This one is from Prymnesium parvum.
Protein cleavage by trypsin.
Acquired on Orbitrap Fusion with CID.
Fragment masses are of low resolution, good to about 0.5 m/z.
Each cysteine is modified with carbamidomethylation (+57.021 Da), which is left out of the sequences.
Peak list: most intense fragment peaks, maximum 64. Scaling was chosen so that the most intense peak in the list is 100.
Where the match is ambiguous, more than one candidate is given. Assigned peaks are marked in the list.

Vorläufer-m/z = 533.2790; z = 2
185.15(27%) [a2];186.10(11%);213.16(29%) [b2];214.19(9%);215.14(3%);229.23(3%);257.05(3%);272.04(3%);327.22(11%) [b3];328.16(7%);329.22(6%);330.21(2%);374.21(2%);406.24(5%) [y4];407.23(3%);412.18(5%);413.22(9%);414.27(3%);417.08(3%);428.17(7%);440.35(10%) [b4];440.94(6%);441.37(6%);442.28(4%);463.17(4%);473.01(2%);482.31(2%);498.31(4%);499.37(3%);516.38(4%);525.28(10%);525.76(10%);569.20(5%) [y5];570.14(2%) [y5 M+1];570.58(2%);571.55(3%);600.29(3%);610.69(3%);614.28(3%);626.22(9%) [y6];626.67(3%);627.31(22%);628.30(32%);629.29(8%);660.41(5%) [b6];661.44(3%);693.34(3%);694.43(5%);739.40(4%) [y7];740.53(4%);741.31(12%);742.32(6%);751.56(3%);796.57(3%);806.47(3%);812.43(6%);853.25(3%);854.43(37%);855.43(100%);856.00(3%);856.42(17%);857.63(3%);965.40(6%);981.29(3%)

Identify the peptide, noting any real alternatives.
LVNIGYGSDK
Conf.: confident, 99%